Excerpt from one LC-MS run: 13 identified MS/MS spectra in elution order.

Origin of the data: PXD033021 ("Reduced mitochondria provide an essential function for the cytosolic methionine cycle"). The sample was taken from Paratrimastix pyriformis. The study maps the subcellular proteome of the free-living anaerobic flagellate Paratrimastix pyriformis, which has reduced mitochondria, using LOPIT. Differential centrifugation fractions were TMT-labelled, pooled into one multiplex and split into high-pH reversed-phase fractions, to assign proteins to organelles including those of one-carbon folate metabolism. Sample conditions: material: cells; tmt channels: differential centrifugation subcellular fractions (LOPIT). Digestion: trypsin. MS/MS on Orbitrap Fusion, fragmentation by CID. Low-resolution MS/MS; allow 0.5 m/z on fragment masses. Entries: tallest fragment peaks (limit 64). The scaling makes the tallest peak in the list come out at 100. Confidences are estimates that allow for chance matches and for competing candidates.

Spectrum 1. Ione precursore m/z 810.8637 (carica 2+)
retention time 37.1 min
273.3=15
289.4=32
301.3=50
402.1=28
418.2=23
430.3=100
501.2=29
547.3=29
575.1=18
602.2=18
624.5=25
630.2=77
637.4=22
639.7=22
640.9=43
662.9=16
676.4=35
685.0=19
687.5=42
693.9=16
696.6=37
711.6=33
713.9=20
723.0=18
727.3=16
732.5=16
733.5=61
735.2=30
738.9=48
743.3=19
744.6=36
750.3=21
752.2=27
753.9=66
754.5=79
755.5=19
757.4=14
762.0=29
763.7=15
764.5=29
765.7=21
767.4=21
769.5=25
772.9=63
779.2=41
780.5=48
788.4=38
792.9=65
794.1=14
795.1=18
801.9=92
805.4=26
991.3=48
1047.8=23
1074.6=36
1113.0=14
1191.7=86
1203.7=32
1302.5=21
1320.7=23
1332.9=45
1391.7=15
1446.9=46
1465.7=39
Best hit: [+229.1629]-AEAEGEEEEEGGR
Match confidence: 99%
Other candidates: none
Protein's organism: Paratrimastix pyriformis
Peak assignments:
mz,ion
430.3,b2
801.9,precursor-H2O^2
1191.7,y11
630.2,b4
301.3,b1
991.3,y9
1446.9,b12
687.5,b5
1074.6,b8
676.4,y6
289.4,y3
1203.7,b9
501.2,b3
547.3,y5
805.4,y7
418.2,y4
1320.7,y12
1302.5,y12-H2O
273.3,a1

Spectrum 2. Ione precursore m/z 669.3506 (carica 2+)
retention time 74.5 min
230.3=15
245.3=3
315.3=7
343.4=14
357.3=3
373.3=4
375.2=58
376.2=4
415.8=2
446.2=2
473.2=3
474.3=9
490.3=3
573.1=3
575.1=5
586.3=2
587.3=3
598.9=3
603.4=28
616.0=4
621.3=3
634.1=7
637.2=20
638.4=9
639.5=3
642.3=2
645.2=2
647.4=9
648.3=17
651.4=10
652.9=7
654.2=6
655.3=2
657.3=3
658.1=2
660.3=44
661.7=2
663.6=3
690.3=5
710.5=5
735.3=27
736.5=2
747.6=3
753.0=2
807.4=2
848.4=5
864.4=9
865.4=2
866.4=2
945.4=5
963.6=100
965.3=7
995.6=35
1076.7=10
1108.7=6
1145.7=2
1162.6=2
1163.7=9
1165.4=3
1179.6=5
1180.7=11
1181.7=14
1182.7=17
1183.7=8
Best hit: [+229.1629]-IMESGTDLSR
Match confidence: 99%
Other candidates: none
Protein's organism: Paratrimastix pyriformis
Peak assignments:
mz,ion
963.6,b7
375.2,y3
660.3,precursor-H2O^2
995.6,y9
603.4,b3
735.3,y7
648.3,y6
343.4,b1
1076.7,b8
864.4,y8
1163.7,b9
474.3,b2
315.3,a1
945.4,b7-H2O
690.3,b4
848.4,b6
376.2,y3 13C
357.3,y3-H2O
747.6,b5
245.3,y2-NH3
490.3,y4
473.2,y4-NH3
736.5,y7 13C
446.2,a2
865.4,y8 13C

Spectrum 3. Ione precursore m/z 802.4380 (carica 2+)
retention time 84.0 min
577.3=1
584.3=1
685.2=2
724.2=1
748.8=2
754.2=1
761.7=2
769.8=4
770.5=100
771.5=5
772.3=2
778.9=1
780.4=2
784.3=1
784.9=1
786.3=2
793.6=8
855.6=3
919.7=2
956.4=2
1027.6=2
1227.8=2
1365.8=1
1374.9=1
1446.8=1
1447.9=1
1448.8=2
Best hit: [+229.1629]-M[+15.9949]SIAGLTPANVER
Match confidence: 90%
Other candidates: none
Protein's organism: Paratrimastix pyriformis
Peak assignments:
mz,ion
793.6,precursor-H2O^2
919.7,b7
1027.6,y10

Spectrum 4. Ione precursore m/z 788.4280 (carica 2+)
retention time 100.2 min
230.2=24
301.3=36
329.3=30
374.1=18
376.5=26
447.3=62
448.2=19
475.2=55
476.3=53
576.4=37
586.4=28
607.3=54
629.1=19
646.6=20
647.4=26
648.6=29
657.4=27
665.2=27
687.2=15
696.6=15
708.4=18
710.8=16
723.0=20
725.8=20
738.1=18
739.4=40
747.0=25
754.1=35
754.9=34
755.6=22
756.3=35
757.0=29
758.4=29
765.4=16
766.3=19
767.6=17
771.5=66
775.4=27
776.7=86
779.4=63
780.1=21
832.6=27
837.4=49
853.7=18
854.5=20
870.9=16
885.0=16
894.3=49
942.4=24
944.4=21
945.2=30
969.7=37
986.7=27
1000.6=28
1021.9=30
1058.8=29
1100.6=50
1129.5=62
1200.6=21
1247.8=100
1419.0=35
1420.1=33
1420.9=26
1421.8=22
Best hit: [+229.1629]-VFMTEYEAK[+229.1629]
Match confidence: 99%
Other candidates: none
Protein's organism: Paratrimastix pyriformis
Peak assignments:
mz,ion
1247.8,y8
779.4,precursor-H2O^2
447.3,y2
1129.5,b7
607.3,b3
1100.6,y7
837.4,b5
739.4,y4
576.4,y3
969.7,y6
301.3,a1
329.3,b1
1000.6,b6
376.5,y1
1200.6,b8
448.2,y2 13C
708.4,b4

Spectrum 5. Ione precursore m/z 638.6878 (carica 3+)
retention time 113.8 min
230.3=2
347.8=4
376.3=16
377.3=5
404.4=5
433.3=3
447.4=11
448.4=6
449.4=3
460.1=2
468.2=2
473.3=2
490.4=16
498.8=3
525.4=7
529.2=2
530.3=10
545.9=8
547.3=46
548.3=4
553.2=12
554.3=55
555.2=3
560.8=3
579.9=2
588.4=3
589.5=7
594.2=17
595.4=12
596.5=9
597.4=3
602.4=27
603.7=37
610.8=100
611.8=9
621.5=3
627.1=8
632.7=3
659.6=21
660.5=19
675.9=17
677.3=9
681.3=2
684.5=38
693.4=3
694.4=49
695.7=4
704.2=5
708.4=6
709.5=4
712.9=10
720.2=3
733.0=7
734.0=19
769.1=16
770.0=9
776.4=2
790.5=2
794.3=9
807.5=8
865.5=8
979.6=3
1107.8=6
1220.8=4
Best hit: [+229.1629]-YSNSIANQLFGNK[+229.1629]
Match confidence: 99%
Other candidates: none
Protein's organism: Paratrimastix pyriformis
Peak assignments:
mz,ion
610.8,b9^2
554.3,b8^2
694.4,y4
547.3,y3
684.5,b10^2
594.2,b3
376.3,y1
490.4,y2 or b7^2
530.3,y3-NH3
712.9,b11^2
677.3,y4-NH3
794.3,b5
807.5,y5
865.5,b6
525.4,y7^2
377.3,y1 13C
404.4,y5^2
548.3,y3 13C
347.8,y4^2
979.6,b7
560.8,y8^2
433.3,b6^2
473.3,y2-NH3
790.5,y5-NH3
529.2,y3-H2O
468.2,y6^2
681.3,b4
776.4,b5-H2O

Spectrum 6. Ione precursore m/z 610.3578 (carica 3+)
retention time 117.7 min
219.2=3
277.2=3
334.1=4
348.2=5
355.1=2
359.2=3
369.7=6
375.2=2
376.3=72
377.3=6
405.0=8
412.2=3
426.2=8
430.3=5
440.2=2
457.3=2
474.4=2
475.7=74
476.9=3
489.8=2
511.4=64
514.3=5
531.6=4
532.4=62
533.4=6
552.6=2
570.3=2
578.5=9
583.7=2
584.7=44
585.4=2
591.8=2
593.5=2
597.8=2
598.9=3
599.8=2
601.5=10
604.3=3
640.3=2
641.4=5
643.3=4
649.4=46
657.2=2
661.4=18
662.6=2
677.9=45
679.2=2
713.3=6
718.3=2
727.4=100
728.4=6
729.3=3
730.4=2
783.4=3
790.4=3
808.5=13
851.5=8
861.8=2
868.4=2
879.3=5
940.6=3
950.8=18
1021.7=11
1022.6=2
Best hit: [+229.1629]-EAPGGPLVAFEGVK[+229.1629]
Match confidence: 99%
Other candidates: none
Protein's organism: Paratrimastix pyriformis
Peak assignments:
mz,ion
727.4,b13^2
475.7,b8^2
376.3,y1
511.4,b9^2
532.4,y3
649.4,b11^2
677.9,b12^2
584.7,b10^2
661.4,y4
950.8,b8
808.5,y5
1021.7,b9
426.2,b7^2
851.5,b7
533.4,y3 13C
377.3,y1 13C
430.3,b2
641.4,b5
412.2,b2-H2O
790.4,y5-H2O
359.2,b1
457.3,y2-H2O
489.8,y7^2
1022.6,b9 13C

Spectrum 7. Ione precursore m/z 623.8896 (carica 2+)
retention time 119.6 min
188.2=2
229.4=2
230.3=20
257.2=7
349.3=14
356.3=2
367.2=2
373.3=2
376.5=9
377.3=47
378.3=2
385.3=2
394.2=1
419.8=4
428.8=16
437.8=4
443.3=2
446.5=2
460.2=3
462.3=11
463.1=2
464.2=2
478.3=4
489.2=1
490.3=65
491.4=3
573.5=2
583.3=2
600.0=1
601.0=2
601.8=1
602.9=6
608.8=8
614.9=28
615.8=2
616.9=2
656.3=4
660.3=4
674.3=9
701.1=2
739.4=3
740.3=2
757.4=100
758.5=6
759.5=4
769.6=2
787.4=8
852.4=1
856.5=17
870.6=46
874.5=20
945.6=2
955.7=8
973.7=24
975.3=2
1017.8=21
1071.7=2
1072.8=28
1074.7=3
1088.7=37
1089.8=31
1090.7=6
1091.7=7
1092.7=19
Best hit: [+229.1629]-FLPSLSVVR
Match confidence: 99%
Other candidates: none
Protein's organism: Paratrimastix pyriformis
Peak assignments:
mz,ion
757.4,y7
490.3,b2
377.3,b1
870.6,y8
614.9,precursor-H2O^2
1072.8,b8
973.7,b7
874.5,b6
856.5,b6-H2O
349.3,a1
462.3,a2
674.3,b4
955.7,b7-H2O
787.4,b5
257.2,y2-NH3
758.5,y7 13C
660.3,y6
656.3,b4-H2O
460.2,y4
739.4,y7-H2O
491.4,b2 13C
356.3,y3-NH3
769.6,b5-H2O
573.5,y5
740.3,y7-H2O 13C
378.3,b1 13C

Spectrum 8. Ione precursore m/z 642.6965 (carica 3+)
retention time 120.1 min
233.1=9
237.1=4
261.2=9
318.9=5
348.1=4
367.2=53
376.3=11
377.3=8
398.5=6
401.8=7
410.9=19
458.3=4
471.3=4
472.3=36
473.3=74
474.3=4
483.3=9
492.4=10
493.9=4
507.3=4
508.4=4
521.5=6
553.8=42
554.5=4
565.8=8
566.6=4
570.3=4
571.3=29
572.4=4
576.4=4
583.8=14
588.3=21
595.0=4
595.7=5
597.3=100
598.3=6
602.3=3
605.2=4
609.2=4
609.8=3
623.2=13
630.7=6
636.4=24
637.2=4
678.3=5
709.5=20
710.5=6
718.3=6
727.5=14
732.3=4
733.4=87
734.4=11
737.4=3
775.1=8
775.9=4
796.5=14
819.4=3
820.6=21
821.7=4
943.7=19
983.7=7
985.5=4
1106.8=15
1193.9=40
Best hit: [+229.1629]-EVIPQFYSPYPK[+229.1629]
Match confidence: 99%
Other candidates: none
Protein's organism: Paratrimastix pyriformis
Peak assignments:
mz,ion
597.3,b8^2
733.4,y4
473.3,y2
367.2,y4^2
553.8,b7^2
472.3,b6^2
571.3,b3
636.4,y3
820.6,y5
588.3,b8-H2O^2
410.9,y5^2
943.7,b6
727.5,b10^2
796.5,b5
376.3,y1
734.4,y4 13C
492.4,y6^2
483.3,y6-H2O^2
565.8,y7^2
983.7,y6
318.9,y3^2
572.4,b3 13C
458.3,b2
474.3,y2 13C
821.7,y5 13C

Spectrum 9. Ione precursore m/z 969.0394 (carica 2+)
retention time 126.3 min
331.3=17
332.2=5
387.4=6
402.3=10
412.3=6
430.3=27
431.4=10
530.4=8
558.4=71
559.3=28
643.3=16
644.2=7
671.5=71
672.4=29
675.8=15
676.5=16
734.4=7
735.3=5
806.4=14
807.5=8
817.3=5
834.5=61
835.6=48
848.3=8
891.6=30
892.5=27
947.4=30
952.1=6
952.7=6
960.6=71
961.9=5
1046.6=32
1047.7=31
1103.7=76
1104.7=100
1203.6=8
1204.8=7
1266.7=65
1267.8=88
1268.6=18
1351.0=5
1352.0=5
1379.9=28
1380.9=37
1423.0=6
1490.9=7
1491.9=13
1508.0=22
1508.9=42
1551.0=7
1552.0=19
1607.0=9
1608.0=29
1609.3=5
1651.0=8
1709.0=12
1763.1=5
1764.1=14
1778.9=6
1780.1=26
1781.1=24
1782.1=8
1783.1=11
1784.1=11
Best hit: [+229.1629]-TVQLYGPTNFAEVIR
Match confidence: 99%
Other candidates: none
Protein's organism: Paratrimastix pyriformis
Peak assignments:
mz,ion
1103.7,y10
671.5,b4
558.4,b3
1266.7,y11
834.5,b5
1046.6,y9
891.6,b6
672.4,b4 13C
1379.9,y12
559.3,b3 13C
430.3,b2
1508.0,y13
331.3,b1
402.3,a2
431.4,b2 13C
1607.0,y14
1203.6,b9
530.4,a3
1490.9,y13-NH3
1204.8,b9 13C
734.4,y6
1551.0,b12
387.4,y3
412.3,b2-H2O
1352.0,b10 13C
1351.0,b10
1763.1,b14

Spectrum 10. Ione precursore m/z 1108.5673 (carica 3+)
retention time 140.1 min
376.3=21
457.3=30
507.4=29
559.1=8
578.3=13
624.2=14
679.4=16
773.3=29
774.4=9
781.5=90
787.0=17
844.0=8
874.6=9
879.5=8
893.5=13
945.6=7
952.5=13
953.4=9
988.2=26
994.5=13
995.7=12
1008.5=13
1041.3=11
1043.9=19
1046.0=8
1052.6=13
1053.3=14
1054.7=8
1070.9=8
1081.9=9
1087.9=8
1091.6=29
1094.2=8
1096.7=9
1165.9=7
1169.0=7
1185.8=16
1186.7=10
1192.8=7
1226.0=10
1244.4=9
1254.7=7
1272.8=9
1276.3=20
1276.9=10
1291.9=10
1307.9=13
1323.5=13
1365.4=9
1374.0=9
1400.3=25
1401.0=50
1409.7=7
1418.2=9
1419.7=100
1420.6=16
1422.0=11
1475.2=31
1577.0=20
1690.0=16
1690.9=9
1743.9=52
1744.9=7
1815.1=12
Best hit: [+229.1629]-LMSPANEAAASSSSGVNTQAILDEATAMK[+229.1629]
Match confidence: 90%
Other candidates: none
Protein's organism: Paratrimastix pyriformis
Peak assignments:
mz,ion
1419.7,y11
1475.2,b28^2
507.4,y2
1400.3,b27-H2O^2
376.3,y1
787.0,b15-H2O^2
1185.8,b10
679.4,y4
1690.0,b16
1420.6,y11 13C
994.5,y7
578.3,y3
893.5,b17-H2O^2
1323.5,b25^2
1052.6,b20^2
1186.7,b10 13C
1291.9,y10
1272.8,b11
1096.7,b9-H2O or y20-H2O^2
1690.9,b16 13C
879.5,y6
1409.7,b27^2
1254.7,b11-H2O
1165.9,b22^2

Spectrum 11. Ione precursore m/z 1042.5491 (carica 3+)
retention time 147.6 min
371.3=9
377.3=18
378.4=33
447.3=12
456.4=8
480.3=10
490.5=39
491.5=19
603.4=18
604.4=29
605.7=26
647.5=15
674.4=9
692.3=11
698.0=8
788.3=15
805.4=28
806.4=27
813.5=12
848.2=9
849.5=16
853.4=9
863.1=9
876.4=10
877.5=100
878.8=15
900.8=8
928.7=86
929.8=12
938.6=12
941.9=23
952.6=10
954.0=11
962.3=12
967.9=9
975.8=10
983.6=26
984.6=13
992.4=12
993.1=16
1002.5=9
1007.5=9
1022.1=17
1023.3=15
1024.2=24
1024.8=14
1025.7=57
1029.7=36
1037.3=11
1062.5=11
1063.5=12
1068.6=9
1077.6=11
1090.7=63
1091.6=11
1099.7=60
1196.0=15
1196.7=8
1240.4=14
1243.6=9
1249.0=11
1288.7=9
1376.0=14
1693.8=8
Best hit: [+229.1629]-LHDPLGM[+15.9949]VC[+57.0215]DQLEETLTPLAAEAK[+229.1629]
Match confidence: 99%
Other candidates: none
Protein's organism: Paratrimastix pyriformis
Peak assignments:
mz,ion
877.5,b13^2
928.7,y7
1090.7,b8-H2O or b17-H2O^2
1099.7,b17^2
1029.7,y8
805.4,b5
983.6,b15-H2O^2
941.9,b14^2
647.5,y4
1376.0,b23^2
1240.4,b20^2
447.3,y2
692.3,b4 or b10^2
480.3,b2
674.4,b4-H2O

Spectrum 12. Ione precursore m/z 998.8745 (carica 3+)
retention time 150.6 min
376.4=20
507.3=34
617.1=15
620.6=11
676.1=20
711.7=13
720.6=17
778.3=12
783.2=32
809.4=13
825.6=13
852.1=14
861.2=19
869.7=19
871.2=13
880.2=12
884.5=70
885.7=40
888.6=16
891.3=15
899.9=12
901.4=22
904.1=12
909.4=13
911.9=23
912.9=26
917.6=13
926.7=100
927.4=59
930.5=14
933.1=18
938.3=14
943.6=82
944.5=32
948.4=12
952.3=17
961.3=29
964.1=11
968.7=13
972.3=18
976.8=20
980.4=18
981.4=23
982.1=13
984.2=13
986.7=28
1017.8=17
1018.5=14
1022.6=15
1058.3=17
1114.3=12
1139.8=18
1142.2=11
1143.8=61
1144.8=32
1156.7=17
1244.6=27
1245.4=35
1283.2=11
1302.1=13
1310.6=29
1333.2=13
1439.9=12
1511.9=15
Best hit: [+229.1629]-AVLELEPTNTAAANNLSIC[+57.0215]YLMK[+229.1629]
Match confidence: 90%
Other candidates: none
Protein's organism: Paratrimastix pyriformis
Peak assignments:
mz,ion
926.7,b16^2
943.6,y5
884.5,b6
1143.8,y7
885.7,b6 13C
507.3,y2
783.2,y4
1144.8,y7 13C
944.5,y5 13C
1310.6,b22^2
1244.6,b21^2
376.4,y1
676.1,b11-H2O^2
1017.8,b18-H2O^2
720.6,b12^2
917.6,b16-H2O^2
899.9,y14^2
1439.9,b12
778.3,y11^2
620.6,y3

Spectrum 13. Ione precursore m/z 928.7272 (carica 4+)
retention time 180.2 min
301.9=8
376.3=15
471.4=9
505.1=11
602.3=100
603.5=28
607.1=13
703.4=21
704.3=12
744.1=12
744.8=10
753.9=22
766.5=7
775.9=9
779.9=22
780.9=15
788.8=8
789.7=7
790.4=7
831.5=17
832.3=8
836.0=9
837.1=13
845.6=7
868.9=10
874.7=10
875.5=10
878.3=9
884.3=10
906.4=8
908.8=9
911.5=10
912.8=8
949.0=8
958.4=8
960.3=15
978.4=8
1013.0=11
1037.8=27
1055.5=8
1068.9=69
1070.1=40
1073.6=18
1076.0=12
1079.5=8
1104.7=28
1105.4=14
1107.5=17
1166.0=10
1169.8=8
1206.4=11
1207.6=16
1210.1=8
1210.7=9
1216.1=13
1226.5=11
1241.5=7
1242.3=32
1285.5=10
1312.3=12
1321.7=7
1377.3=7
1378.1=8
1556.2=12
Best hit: [+42.0106]-MEDLAQFTIDDSK[+229.1629]EQLAGFASAIQQTPEK[+229.1629]
Match confidence: 99%
Other candidates: none
Protein's organism: Paratrimastix pyriformis
Peak assignments:
mz,ion
602.3,b5 or y3
1068.9,b16^2
1037.8,y24^3
703.4,y4
1073.6,b9-H2O
831.5,y5
960.3,b8-H2O
376.3,y1
704.3,y4 13C
1556.2,b26^2 or y24^2
1206.4,b19^2 or b10
1285.5,b21^2
874.7,y20^3 or b13-H2O^2
301.9,y3^2 or b5^2
978.4,b8
1241.5,b20^2
1321.7,b11
845.6,y14^2
1377.3,b23^2